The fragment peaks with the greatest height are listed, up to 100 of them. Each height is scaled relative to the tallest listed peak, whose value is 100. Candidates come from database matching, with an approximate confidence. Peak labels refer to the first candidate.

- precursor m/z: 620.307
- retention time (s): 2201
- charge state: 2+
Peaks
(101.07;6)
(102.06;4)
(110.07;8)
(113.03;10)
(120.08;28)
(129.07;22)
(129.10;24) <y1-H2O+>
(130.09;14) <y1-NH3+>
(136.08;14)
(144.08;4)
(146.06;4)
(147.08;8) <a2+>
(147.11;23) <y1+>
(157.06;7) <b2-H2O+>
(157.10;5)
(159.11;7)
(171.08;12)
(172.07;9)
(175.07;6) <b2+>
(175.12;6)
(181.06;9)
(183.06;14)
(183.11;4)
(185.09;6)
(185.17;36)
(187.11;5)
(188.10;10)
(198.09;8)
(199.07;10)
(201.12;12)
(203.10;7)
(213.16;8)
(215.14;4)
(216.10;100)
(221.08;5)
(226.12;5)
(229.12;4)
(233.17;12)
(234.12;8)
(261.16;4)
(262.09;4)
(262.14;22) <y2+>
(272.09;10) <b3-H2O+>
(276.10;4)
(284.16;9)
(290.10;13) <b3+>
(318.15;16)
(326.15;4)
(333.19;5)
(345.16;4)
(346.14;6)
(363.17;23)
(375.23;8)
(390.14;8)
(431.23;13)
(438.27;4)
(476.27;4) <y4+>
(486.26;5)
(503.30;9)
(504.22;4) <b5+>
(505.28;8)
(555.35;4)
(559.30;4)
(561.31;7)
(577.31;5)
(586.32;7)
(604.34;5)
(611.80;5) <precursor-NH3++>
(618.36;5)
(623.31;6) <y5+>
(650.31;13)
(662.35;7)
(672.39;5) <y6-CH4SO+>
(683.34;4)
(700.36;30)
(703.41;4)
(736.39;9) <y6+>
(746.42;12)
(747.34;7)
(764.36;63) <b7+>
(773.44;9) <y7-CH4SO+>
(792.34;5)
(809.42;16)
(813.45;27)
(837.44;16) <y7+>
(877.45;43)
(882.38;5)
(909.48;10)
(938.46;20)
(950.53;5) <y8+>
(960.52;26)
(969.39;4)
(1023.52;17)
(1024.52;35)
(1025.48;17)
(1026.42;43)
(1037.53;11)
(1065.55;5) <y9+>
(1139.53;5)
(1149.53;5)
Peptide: SSDLTIM(+15.99)TLDK
Conf.: 90%
Next best: TNFLNM(+15.99)QIDK (5%)
More than one peptide fits the precursor and some of the fragments.
Mods: oxidation on M7; Chemical formula: C51H90N12O21S; Explained intensity: 22%; Backbone bonds with an ion: 8 of 10; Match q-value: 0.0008; Source protein: Small ribosomal subunit protein mS26 (PET123, P17558); Location: 148-158; Species: Saccharomyces cerevisiae; Residues the ladder does not order: T8-L9

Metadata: Source species: Saccharomyces cerevisiae. Recorded for this sample: material: mitochondria; method: Orbitrap Exploris 480, DDA positive mode. The enzyme used for digestion was trypsin.